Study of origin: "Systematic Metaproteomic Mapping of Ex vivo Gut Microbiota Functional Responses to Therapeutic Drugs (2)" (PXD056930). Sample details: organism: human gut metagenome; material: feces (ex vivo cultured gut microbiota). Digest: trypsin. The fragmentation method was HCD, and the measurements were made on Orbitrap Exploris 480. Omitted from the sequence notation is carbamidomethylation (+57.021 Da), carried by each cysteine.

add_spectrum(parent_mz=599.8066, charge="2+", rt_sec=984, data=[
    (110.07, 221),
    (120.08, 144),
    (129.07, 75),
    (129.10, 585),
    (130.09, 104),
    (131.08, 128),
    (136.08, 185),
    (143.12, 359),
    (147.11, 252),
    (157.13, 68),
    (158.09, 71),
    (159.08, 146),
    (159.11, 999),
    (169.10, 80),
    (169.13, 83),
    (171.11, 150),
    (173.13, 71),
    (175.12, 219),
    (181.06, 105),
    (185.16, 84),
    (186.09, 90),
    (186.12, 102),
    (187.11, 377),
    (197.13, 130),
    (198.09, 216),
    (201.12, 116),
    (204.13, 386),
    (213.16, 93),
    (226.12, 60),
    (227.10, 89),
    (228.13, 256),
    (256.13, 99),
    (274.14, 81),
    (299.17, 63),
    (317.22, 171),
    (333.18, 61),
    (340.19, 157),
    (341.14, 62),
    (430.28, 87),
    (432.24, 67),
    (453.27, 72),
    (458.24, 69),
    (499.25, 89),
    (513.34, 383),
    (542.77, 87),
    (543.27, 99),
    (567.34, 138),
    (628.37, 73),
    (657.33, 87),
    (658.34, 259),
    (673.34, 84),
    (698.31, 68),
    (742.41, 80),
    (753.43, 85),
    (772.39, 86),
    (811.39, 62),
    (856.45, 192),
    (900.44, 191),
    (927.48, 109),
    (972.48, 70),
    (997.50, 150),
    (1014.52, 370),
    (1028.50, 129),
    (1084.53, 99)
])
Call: GLGAGANPEVGEK - very likely, 95%
PTMs: none | Chemical formula: C50H83N15O19 | Theoretical neutral mass: 1197.5990 Da | Precursor error: -0.3 ppm | Backbone bonds with an ion: 8 of 12 | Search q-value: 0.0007 | Order not shown by the fragments: G1-L2, G5-A6, P8-E9, G11-E12
Marked peaks:
129.10,y1-H2O
130.09,y1-NH3
143.12,a2
147.11,y1
171.11,b2
186.09,internal GAG
228.13,b3
299.17,b4
333.18,y3
432.24,y4
543.27,y5-H2O
658.34,y6
772.39,y7
900.44,y9
1028.50,y11